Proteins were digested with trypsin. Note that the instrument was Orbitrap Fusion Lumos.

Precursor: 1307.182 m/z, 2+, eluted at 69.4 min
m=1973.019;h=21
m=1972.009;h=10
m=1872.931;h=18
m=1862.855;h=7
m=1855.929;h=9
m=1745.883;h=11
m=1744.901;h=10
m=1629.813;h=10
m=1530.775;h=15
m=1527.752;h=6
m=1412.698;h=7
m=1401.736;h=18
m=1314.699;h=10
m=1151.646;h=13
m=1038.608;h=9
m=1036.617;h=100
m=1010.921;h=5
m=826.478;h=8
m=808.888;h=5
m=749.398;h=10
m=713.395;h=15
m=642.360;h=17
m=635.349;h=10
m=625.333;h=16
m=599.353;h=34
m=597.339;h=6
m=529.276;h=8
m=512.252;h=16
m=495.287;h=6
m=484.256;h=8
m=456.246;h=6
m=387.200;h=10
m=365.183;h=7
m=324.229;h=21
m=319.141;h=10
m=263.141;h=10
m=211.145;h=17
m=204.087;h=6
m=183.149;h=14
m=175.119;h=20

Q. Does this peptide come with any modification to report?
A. Yes. Reportable: deamidation on N22.

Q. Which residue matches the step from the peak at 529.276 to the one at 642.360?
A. The difference is 113.084, which corresponds to leucine or isoleucine (L/I), residue mass 113.084.

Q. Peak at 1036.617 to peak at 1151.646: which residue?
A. The interval measures 115.029 and matches aspartate (D), residue mass 115.027.

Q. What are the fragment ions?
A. {"175.119": "y1 +R", "599.353": "y5", "713.395": "y6 +N", "826.478": "y7 +L", "1036.617": "y9 +PI", "1151.646": "y10 +D", "1314.699": "y11 +Y", "1401.736": "y12 +S", "1530.775": "y13 +E", "1744.901": "y15 +DV", "1872.931": "y16 +Q", "1972.009": "y17 +V", "319.141": "b3 +FGN", "529.276": "b5 +PL", "642.360": "b6 +L", "1855.929": "y16-NH3", "512.252": "b5-NH3", "625.333": "b6-NH3", "183.149": "internal PL-CO", "211.145": "internal PL", "324.229": "internal PLL", "456.246": "internal LVQD", "1973.019": "y17 isotope"}

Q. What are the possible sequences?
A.
1) FGNPLLVQDVESYDPILNPVLN[Deamidated]R | 95%

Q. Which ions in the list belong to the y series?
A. y1, y5, y6, y7, y9, y10, y11, y12, y13, y15, y16 and y17.

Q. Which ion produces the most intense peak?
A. At m/z 1036.617 the ion is y9, which denotes the last 9 residues (PILNPVLNR), charge 1+.

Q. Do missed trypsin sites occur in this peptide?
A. The peptide contains none.

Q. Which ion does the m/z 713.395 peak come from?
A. The peak at m/z 713.395 is assigned to y6, which represents the last 6 residues (NPVLNR), charge 1+.